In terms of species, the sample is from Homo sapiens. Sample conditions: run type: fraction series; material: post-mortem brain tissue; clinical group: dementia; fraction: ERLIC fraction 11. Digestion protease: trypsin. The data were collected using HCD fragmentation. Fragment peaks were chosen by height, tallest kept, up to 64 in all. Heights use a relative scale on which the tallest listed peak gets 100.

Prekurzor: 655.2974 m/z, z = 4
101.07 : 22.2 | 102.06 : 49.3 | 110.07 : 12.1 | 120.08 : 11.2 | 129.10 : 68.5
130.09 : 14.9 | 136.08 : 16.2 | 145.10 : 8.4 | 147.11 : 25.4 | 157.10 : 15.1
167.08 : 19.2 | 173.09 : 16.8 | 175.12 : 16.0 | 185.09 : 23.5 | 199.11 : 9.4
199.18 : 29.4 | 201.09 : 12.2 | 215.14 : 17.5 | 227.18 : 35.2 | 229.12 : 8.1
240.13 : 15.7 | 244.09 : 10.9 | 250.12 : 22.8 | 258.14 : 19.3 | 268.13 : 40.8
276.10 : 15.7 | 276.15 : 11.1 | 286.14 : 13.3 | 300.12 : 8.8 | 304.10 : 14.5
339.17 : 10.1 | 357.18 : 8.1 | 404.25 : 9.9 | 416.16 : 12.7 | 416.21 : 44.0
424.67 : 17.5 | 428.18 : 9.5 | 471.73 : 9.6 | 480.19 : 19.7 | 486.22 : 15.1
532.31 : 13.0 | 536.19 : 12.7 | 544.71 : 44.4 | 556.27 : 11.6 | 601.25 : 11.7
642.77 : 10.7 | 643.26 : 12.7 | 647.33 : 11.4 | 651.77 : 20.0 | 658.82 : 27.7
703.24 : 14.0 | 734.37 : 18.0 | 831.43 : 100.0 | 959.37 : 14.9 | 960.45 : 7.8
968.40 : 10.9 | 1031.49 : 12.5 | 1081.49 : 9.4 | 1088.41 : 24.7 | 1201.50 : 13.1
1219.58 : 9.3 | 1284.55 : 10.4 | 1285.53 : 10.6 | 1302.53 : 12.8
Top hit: [Carbamyl]-MEFHDQQELTPSTAEPSDQKEK
How sure: confident
PTMs: carbamylation on the N-terminus | Precursor error: +0.1 ppm | Share of listed intensity explained: 81% | Backbone bonds with an ion: 16 of 21 | Protein: Microtubule-associated protein 2 (MAP2, P11137) | Position in protein: 159-180 | Stretches of unproven order: M1-E2, F3-D5, S12-T13, A14-E15
Labelled peaks: y1 (147.11); y2 (276.15); y3 (404.25); y4 (532.31); y5 (647.33); y6 (734.37); y7 (831.43); y7^2 (416.21); y9 (1031.49); y11 (1219.58); y12^2 (658.82); b2 (304.10); b5 (703.24); b6^2 (416.16); b7 (959.37); b7^2 (480.19); b8 (1088.41); b8^2 (544.71); b9 (1201.50); b9^2 (601.25); b10 (1302.53); b10^2 (651.77); y1-H2O (129.10); y1-NH3 (130.09); y2-H2O (258.14); y8-H2O^2 (471.73); b8-NH3^2 (536.19); b10-H2O^2 (642.77); b10-NH3^2 (643.26); a2 (276.10); int(TA-CO) (145.10); int(PS-CO) (157.10); int(PS-H2O) (167.08); int(TA) (173.09); int(PS) (185.09); int(TP) (199.11); int(AE) (201.09); int(LT) (215.14); int(DQ) (244.09); int(TPS-H2O) (268.13); int(TPS) (286.14); int(PSD) (300.12); int(PSTA) (357.18); int(PSDQ) (428.18); int(PSTAE) (486.22); immonium Q (101.07); immonium E (102.06); immonium H (110.07); immonium F (120.08)